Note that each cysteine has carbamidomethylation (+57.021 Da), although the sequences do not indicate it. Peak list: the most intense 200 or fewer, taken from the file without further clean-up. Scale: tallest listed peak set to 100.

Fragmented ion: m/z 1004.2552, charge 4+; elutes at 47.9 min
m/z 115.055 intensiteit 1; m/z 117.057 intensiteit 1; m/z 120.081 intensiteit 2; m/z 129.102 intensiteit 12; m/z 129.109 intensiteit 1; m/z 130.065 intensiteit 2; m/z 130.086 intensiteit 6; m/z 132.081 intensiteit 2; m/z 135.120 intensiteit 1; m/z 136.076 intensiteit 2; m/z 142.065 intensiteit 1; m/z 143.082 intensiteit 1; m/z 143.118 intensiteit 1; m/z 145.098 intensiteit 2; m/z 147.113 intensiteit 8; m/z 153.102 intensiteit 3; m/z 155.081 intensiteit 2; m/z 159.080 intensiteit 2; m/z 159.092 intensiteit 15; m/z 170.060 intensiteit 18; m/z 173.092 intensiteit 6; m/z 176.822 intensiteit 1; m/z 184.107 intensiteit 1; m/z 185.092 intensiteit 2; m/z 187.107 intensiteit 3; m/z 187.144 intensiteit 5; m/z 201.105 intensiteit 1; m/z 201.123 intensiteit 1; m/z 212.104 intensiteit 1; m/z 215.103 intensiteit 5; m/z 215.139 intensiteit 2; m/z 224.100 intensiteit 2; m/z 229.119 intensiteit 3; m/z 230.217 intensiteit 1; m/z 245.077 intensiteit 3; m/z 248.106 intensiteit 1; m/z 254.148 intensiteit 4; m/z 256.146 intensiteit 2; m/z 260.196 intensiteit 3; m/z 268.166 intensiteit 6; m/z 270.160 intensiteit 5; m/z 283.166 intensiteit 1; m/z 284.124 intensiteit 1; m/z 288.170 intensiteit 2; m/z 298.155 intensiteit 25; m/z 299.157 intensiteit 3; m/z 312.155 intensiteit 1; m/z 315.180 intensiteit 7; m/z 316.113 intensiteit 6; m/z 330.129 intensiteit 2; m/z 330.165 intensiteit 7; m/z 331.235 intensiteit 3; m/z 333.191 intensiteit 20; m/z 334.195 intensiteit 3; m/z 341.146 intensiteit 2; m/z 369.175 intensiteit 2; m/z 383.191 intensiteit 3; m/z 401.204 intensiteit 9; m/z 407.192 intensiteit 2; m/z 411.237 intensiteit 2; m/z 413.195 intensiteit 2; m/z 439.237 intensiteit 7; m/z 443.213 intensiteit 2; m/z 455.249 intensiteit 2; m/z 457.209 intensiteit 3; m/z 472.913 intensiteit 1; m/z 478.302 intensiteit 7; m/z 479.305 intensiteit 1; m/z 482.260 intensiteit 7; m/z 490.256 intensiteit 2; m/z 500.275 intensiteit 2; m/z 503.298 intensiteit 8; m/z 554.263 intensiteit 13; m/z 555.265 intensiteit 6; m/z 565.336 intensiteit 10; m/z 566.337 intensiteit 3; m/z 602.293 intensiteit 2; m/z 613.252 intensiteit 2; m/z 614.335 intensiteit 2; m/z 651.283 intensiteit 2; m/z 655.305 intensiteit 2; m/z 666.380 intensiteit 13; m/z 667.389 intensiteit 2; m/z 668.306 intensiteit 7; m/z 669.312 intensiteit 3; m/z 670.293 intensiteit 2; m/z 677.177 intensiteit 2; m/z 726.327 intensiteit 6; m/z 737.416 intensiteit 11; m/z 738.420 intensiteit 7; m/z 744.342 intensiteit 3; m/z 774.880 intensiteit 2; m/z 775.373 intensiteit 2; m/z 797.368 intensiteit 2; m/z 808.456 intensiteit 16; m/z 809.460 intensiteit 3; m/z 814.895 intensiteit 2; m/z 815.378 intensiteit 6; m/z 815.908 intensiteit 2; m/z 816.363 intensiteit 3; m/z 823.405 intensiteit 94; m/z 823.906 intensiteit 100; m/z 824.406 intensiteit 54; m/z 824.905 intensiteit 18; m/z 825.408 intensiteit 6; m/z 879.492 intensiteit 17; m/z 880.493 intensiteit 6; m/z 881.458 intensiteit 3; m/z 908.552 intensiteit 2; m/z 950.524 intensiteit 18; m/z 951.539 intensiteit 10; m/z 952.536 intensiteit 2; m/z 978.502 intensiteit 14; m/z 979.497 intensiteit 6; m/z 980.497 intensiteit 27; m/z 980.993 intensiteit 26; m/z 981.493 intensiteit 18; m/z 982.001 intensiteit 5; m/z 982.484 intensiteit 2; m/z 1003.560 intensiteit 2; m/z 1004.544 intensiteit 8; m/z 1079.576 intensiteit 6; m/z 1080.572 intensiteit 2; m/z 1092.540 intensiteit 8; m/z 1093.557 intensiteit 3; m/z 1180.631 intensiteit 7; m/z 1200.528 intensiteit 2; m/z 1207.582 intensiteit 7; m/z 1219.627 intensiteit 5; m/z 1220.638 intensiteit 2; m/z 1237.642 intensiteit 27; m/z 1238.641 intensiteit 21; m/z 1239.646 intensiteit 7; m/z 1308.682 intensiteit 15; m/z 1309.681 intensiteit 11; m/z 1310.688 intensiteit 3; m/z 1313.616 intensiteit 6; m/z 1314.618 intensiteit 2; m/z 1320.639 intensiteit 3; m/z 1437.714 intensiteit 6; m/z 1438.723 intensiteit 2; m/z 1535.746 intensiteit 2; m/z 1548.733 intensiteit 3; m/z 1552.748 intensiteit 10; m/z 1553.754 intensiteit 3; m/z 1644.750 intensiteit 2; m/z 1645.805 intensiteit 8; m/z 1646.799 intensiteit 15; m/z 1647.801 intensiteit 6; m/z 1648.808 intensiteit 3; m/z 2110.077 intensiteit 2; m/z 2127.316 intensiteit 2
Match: (ac)-CGVWQRPVIDNPNYKGKWKPPMIDNPSYQGIWK
Certainty: 90%
Mods: acetylation on the N-terminus; Elemental formula: C185H273N49O48S2; Theoretical neutral mass: 4012.9869 Da; Precursor error: +1.2 ppm; Matched intensity: 51%; Backbone bonds with an ion: 11 of 32; From protein: Calnexin (CANX, P27824); Residues: 366-398; Organism: Homo sapiens; Observed mass: 4012.992 Da; Order not fixed by the main ion series: C1-K17, W18-K19, P21-M22, S27-Q29, G30-I31
Interpreted peaks: [(129.102, "y1-18"), (130.086, "y1-17"), (136.076, "Y immonium"), (147.113, "y1"), (159.092, "W immonium"), (315.180, "y2-18"), (333.191, "y2"), (334.195, "y2 13C"), (439.237, "int. PPMI"), (457.209, "int. PMID"), (503.298, "y4"), (554.263, "int. PPMID"), (555.265, "int. PPMID 13C"), (614.335, "y5-17"), (668.306, "int. PPMIDN"), (669.312, "int. PPMIDN 13C"), (774.880, "y13^2"), (814.895, "y14-17^2"), (823.405, "y14^2"), (823.906, "y14^2 13C"), (824.406, "y14^2 13C2"), (824.905, "y14^2 13C3"), (881.458, "y7"), (978.502, "y8"), (979.497, "y8 13C"), (980.497, "y16^2"), (980.993, "y16^2 13C"), (981.493, "y16^2 13C2"), (982.001, "y16^2 13C3"), (1092.540, "y9"), (1207.582, "y10"), (1320.639, "y11"), (1548.733, "y13"), (1645.805, "y14"), (1646.799, "y14 13C"), (1647.801, "y14 13C2"), (1648.808, "y14 13C3")]

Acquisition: Sample: Homo sapiens. The experiment used HCD for fragmentation.